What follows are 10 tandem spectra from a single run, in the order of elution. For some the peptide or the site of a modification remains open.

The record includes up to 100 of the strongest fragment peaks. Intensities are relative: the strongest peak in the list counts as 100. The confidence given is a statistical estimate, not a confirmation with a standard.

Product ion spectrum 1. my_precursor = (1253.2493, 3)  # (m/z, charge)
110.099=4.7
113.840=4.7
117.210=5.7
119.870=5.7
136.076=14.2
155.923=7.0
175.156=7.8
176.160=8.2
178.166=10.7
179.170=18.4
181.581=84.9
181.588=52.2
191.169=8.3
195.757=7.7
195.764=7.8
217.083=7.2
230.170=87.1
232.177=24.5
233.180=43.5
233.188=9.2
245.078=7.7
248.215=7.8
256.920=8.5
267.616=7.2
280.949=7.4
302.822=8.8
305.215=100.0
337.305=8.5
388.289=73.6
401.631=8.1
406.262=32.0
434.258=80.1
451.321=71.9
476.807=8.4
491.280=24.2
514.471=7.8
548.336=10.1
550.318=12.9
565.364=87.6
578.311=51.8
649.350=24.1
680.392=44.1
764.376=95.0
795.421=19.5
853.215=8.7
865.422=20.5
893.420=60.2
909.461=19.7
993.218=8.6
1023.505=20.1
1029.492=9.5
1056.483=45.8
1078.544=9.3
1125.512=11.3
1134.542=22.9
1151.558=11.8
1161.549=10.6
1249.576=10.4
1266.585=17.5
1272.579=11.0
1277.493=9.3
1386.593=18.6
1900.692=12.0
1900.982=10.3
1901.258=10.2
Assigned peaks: [(136.076, "imm Y"), (217.083, "internal TD"), (245.078, "internal DE"), (305.215, "intact tag"), (406.262, "a1"), (434.258, "b1"), (451.321, "y1"), (491.280, "b2"), (548.336, "y2-NH3"), (550.318, "a3"), (565.364, "y2"), (578.311, "b3"), (649.350, "b4"), (680.392, "y3"), (764.376, "b5"), (795.421, "y4"), (865.422, "a6"), (893.420, "b6"), (909.461, "y5"), (1023.505, "y6"), (1056.483, "b7"), (1125.512, "b8-H2O"), (1134.542, "y7-NH3"), (1151.558, "y7"), (1249.576, "y8-NH3"), (1266.585, "y8"), (1386.593, "b10")]
Peptide: (+304.21)-EGSADEYSQDNNNNK(+304.21)TDDQNNDDNK(+304.21) picked at isotope +1 (0.90)
Modified residues: a TMTpro tag on the N-terminus, a TMTpro tag on K15 and a TMTpro tag on K25
Calculated mass: 3755.7201 Da
Observed mass: 3756.726 Da (M+1 peak)

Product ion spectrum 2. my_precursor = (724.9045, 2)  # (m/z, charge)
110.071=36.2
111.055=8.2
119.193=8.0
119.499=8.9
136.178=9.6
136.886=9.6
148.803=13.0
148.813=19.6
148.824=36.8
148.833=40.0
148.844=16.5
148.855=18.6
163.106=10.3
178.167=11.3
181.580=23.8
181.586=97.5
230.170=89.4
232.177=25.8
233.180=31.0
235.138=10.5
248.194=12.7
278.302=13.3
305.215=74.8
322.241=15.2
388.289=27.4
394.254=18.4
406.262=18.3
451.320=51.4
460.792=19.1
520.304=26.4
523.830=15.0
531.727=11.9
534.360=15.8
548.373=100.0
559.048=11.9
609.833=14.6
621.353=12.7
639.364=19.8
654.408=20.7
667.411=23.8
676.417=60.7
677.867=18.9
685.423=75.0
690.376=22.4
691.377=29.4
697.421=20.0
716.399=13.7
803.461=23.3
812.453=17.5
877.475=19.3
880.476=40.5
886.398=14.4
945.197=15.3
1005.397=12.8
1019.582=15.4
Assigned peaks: [(305.215, "intact tag"), (406.262, "b1"), (451.320, "y1"), (520.304, "b2"), (548.373, "y2"), (621.353, "b3"), (690.376, "b4-H3PO4"), (803.461, "b5-H3PO4")]
Peptide: (+304.21)-TNTS(+79.97)IPK(+304.21) (0.80)
Observed mass: 1447.794 Da

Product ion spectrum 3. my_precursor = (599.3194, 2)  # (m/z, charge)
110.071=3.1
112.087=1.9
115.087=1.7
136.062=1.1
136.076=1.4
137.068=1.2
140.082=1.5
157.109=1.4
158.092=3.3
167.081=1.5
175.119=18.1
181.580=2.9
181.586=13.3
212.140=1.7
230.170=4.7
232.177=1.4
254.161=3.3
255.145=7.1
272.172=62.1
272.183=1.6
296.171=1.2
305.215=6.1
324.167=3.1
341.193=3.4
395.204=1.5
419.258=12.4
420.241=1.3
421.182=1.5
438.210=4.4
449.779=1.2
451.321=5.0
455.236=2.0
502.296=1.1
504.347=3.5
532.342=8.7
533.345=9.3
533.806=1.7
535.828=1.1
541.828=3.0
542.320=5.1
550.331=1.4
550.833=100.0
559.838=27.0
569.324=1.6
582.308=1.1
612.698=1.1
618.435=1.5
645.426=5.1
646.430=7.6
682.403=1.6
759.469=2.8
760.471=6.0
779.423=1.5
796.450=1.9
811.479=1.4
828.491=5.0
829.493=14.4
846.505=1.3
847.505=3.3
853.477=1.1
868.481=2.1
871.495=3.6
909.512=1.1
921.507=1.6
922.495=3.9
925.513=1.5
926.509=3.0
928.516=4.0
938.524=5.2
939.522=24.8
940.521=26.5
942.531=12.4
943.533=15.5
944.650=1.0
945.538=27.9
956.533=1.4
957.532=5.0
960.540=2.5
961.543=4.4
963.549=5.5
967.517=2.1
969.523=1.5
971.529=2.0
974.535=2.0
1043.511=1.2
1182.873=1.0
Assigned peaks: [(112.087, "imm R-NH3"), (157.109, "y1-H2O"), (158.092, "y1-NH3"), (175.119, "y1"), (254.161, "y2-H2O"), (255.145, "y2-NH3"), (272.172, "y2"), (305.215, "intact tag"), (341.193, "y3-H3PO4"), (419.258, "b1"), (455.236, "y4-H3PO4"), (504.347, "a2"), (532.342, "b2"), (550.331, "parent-H3PO4²⁺"), (645.426, "b3"), (759.469, "b4"), (828.491, "b5-H3PO4")]
Peptide: (+304.21)-NLLNS(+79.97)PR (0.90)
Modified residues: a TMTpro tag on the N-terminus and phosphorylation on S5
Calculated mass: 1196.6239 Da
Mass error: +0.3 ppm
Protein match: Uncharacterized protein (PF3D7_0726600, Q8IBJ0)
Observed mass: 1196.624 Da

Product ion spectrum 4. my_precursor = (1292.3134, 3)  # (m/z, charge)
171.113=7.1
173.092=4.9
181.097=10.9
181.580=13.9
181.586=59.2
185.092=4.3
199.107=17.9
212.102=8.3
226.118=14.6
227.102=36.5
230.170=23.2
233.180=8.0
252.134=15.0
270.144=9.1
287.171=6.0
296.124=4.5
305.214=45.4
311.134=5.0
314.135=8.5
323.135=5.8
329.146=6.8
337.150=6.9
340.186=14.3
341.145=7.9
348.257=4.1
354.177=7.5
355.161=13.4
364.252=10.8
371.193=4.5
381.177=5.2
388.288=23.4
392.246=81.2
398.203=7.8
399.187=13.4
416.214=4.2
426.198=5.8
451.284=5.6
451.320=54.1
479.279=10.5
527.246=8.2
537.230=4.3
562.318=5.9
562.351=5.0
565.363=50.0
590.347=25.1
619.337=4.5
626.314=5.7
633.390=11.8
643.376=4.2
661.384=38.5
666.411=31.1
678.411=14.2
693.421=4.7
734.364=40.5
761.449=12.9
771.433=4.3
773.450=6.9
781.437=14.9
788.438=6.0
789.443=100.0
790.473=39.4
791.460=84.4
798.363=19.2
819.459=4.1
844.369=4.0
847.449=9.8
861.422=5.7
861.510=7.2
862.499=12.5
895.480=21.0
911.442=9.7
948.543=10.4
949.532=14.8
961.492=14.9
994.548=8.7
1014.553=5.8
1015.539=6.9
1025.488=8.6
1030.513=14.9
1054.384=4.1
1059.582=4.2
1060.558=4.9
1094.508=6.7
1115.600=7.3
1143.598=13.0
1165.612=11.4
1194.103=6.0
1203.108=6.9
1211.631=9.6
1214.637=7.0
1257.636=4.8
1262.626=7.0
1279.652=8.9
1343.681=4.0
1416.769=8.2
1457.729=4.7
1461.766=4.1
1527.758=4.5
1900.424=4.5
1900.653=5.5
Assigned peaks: [(252.134, "internal PTA-H2O"), (270.144, "internal PTA"), (296.124, "internal ESP-H2O"), (305.214, "intact tag"), (311.134, "internal EQA-H2O"), (314.135, "internal ESP"), (323.135, "internal PEN-H2O"), (329.146, "internal EQA"), (337.150, "internal QPE-H2O"), (340.186, "internal PEL"), (341.145, "internal PEN"), (355.161, "internal QPE"), (364.252, "a1"), (371.193, "internal ELQ"), (392.246, "b1"), (398.203, "internal PTAQ"), (399.187, "internal PTAE"), (426.198, "internal AQPE"), (451.320, "y1"), (527.246, "internal PTAEQ"), (562.351, "a3"), (565.363, "y2"), (590.347, "b3"), (626.314, "internal PELQSA"), (633.390, "a4"), (643.376, "b4-H2O"), (661.384, "b4"), (761.449, "a5"), (771.433, "b5-H2O"), (773.450, "y4-H2O"), (789.443, "b5"), (791.460, "y4"), (862.499, "y5"), (949.532, "y6"), (1015.539, "b7"), (1059.582, "y7-H2O"), (1060.558, "y7-NH3"), (1115.600, "a8"), (1143.598, "b8"), (1214.637, "b9"), (1343.681, "b10"), (1416.769, "y10"), (1457.729, "b11")]
Peptide: (+304.21)-SPTAQPEQAENSAPTAEQTESPELQSAPENK(+304.21) (0.99)
Modified residues: a TMTpro tag on the N-terminus and a TMTpro tag on K31
Calculated mass: 3873.9001 Da
Mass error: +4.7 ppm
Observed mass: 3873.918 Da

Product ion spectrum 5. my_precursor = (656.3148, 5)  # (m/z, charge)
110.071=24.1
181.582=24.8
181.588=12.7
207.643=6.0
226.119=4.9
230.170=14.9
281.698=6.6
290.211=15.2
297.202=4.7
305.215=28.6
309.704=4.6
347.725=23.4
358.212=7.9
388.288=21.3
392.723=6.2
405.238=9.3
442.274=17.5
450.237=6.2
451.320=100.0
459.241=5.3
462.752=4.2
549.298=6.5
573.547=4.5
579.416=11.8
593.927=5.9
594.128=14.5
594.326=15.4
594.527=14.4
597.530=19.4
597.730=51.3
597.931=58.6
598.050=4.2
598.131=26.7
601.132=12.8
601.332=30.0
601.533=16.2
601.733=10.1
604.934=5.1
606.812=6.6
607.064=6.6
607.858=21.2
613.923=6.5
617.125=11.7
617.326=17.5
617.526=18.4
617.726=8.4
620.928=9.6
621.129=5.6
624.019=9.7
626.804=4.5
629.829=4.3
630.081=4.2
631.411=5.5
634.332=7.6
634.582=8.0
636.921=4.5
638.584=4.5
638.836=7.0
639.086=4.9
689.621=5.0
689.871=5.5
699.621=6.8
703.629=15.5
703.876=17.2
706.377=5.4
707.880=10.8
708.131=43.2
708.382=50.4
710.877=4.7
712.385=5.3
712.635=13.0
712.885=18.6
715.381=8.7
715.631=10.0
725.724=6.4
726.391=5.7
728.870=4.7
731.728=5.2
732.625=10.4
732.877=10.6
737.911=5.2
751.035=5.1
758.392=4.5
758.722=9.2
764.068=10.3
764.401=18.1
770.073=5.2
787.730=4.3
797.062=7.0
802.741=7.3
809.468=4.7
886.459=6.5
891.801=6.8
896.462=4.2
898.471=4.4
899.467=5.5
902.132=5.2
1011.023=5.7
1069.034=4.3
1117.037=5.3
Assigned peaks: no ion series assigned
Peptide: none found
Observed mass: 3276.538 Da

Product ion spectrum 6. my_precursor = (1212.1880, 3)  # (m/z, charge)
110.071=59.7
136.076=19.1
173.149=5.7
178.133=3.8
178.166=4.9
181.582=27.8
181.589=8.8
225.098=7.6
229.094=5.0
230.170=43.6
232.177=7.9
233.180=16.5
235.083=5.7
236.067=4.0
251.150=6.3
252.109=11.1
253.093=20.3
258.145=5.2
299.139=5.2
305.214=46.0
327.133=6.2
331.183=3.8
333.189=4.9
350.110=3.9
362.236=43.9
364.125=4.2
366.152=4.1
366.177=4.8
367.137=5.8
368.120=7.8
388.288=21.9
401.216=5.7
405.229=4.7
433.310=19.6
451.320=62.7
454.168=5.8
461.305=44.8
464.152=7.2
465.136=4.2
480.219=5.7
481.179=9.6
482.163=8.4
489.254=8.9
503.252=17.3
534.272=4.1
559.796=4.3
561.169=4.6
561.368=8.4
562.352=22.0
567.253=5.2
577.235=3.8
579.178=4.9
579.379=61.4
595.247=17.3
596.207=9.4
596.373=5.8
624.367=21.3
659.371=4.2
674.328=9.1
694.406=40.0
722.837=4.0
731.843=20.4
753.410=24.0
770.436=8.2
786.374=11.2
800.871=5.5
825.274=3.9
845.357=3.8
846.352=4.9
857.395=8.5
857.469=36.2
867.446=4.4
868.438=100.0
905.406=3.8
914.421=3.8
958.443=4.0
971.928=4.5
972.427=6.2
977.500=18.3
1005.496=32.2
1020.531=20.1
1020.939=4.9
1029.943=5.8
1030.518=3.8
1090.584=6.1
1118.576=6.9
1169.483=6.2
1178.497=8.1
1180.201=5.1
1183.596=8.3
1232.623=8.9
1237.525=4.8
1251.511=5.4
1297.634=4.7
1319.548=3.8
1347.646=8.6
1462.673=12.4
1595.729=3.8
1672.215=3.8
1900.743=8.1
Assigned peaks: [(110.071, "imm H"), (136.076, "imm Y"), (305.214, "intact tag"), (362.236, "b1"), (433.310, "a2"), (461.305, "b2"), (503.252, "b6²⁺"), (596.373, "a3"), (624.367, "b3"), (753.410, "b4"), (868.438, "b5"), (977.500, "a6"), (1005.496, "b6"), (1020.939, "y19²⁺")]
Peptide: (+304.21)-GVYEDHHEYC(+57.02)SGDEC(+57.02)ALGNAVEGQFDESR (0.35)
Observed mass: 3633.542 Da

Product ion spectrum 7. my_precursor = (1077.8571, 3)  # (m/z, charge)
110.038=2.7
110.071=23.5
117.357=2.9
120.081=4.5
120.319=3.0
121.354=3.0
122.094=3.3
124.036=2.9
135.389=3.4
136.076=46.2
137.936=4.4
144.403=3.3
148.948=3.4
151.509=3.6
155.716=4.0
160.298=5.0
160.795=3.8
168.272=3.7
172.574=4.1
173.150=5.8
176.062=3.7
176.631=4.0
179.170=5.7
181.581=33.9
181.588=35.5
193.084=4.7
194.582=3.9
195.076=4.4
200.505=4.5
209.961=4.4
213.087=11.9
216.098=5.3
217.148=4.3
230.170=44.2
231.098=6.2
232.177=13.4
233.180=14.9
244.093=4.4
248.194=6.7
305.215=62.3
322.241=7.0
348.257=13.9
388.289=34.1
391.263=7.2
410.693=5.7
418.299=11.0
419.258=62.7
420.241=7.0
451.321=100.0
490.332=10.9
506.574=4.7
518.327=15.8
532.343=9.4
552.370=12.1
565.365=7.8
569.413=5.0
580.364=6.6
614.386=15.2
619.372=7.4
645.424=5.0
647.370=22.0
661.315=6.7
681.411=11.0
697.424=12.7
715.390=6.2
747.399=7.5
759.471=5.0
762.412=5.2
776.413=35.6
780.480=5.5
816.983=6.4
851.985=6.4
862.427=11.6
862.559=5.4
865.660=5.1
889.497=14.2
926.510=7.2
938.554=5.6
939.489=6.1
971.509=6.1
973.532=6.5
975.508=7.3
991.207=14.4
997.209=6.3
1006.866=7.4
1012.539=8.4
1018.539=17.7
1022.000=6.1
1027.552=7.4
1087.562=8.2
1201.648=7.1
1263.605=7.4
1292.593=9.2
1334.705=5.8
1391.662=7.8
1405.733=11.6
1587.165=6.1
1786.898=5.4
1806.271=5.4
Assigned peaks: [(305.215, "intact tag"), (391.263, "a1"), (419.258, "b1"), (451.321, "y1"), (552.370, "y2"), (681.411, "y3"), (747.399, "b4"), (780.480, "y4"), (862.427, "b5"), (938.554, "y6"), (975.508, "b6"), (1292.593, "b9"), (1391.662, "b10")]
Peptide: (+304.21)-NNVDDLDSDVEEADVTEESAVETK(+304.21) (0.85)
Modified residues: a TMTpro tag on the N-terminus and a TMTpro tag on K24
Calculated mass: 3230.5447 Da
Mass error: +1.5 ppm
Protein match: Early transcribed membrane protein 5 (PF3D7_0532100, A0A5K1K7X4)
Observed mass: 3230.549 Da

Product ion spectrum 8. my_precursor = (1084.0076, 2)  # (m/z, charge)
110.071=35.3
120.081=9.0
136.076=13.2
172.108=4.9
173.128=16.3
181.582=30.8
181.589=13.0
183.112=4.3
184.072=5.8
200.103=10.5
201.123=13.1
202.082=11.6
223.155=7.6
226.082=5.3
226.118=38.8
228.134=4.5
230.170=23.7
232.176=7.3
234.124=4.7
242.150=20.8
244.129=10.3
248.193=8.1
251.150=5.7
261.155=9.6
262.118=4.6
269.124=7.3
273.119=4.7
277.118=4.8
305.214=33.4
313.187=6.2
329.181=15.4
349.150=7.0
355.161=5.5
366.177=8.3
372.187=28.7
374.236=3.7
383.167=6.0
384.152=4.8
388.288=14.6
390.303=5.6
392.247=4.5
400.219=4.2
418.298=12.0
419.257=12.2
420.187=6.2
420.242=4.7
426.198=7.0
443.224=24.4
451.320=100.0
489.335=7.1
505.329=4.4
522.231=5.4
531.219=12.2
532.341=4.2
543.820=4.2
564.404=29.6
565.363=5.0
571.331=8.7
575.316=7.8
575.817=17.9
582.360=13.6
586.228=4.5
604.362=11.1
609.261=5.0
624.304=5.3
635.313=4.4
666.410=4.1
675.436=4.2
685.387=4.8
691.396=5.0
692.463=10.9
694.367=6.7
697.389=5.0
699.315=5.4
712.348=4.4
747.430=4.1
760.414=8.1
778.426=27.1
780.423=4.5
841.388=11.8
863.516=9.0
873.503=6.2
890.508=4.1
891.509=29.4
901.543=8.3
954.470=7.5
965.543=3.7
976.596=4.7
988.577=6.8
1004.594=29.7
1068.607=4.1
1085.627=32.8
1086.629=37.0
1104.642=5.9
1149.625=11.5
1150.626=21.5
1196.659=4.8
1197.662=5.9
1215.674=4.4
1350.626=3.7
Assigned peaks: no ion series assigned
Peptide: no reliable match
Observed mass: 2166.001 Da

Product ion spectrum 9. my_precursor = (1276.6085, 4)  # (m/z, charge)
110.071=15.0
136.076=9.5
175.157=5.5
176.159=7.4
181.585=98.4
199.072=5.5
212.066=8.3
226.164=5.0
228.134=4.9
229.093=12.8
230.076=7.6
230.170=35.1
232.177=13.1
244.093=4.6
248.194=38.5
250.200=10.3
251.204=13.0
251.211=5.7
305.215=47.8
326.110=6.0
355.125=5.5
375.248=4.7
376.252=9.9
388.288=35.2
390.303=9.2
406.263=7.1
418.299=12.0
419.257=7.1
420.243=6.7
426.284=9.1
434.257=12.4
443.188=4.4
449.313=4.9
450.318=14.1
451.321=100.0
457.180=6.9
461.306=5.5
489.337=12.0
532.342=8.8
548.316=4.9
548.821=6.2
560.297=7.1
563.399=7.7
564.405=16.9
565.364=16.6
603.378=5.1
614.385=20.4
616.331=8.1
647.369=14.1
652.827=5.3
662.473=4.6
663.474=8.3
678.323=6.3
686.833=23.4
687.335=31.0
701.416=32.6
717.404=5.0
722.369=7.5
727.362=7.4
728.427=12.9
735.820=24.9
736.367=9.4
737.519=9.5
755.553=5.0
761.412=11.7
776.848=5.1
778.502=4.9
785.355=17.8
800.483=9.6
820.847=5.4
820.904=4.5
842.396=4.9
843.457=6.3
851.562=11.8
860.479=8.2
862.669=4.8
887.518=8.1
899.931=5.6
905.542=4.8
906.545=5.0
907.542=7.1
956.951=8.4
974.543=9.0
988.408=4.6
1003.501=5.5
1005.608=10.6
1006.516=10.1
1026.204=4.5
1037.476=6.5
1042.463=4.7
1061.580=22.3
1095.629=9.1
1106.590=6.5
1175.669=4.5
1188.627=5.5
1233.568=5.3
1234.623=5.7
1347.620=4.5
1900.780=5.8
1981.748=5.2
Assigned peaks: [(110.071, "imm H"), (136.076, "imm Y"), (226.164, "y1²⁺"), (305.215, "intact tag"), (390.303, "a1"), (418.299, "b1"), (443.188, "internal NDNV"), (451.321, "y1"), (532.342, "b2"), (565.364, "y2"), (647.369, "b3"), (728.427, "y3"), (761.412, "b4"), (843.457, "y4"), (860.479, "b5"), (1006.516, "y5"), (1234.623, "y7")]
Peptide: (+304.21)-INDNVNNVNDDHQNVVENT(+79.97)EGDK(+304.21)DNNLFEVYDYNK(+304.21) (0.90)
Modified residues: a TMTpro tag on the N-terminus, phosphorylation on T19, a TMTpro tag on K23 and a TMTpro tag on K35
Calculated mass: 5102.3989 Da
Mass error: +1.2 ppm
Protein match: Protein CINCH (PF3D7_0407800, Q9U0K8)
Observed mass: 5102.405 Da

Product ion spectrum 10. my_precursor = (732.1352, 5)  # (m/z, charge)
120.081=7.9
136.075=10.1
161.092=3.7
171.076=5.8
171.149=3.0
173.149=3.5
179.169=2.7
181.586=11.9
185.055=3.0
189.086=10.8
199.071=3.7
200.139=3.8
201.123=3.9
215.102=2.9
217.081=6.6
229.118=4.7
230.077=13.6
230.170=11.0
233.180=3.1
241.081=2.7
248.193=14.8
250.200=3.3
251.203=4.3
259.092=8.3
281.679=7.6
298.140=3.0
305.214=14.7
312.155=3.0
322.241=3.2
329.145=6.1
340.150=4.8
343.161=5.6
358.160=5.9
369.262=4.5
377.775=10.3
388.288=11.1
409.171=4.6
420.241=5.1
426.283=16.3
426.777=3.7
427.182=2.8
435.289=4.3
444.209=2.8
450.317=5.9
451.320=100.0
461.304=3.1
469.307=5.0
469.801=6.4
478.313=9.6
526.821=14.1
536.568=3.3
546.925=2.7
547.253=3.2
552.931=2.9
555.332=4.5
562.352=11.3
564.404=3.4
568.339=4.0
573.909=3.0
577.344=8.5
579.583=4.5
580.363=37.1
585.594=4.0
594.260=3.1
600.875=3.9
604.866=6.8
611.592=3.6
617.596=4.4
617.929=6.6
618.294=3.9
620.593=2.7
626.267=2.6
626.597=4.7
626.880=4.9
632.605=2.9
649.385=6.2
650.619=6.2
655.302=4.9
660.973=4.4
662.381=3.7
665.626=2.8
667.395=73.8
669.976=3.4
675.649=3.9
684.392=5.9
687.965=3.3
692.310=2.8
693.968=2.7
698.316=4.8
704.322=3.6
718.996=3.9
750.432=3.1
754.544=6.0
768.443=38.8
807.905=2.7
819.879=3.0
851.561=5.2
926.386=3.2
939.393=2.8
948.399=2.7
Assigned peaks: no ion series assigned
Peptide: none found
Observed mass: 3655.640 Da

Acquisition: Species of origin: Plasmodium falciparum 3D7. The study examines how stimulation loop phosphorylation (T695) and cGMP binding regulate the Plasmodium falciparum cGMP-dependent protein kinase PKG during egress. Schizonts from a PKG-GFP control line and rapamycin-treated T695A and T695E mutant lines were synchronised with compound 2, released for 15 minutes, and profiled by TMTpro 18-plex phosphoproteomics. All conditions are mixed in each run. Saponin-lysed schizonts, urea extraction, LysC/trypsin digestion, TMTpro 18-plex labelling, SMOAC (TiO2 and Fe-NTA) phosphopeptide enrichment, high-pH reversed-phase fractionation; nanoLC on 50 cm EASY-Spray column, Orbitrap DDA with HCD MS2 and SPS MS3. Experimental condition: strain: 3D7; material: schizonts; treatment: compound 2 for 2 h then washout for 15 min; extract: phosphopeptides (SMOAC TiO2 and Fe-NTA), high pH reversed-phase fraction; tmt mix: PKG-GFP control, pkg T695A and pkg T695E lines (rapamycin treated), 3 biological x 2 technical replicates; fraction: 4. Proteolysis: trypsin. Fragmentation: HCD; instrument: Orbitrap Eclipse.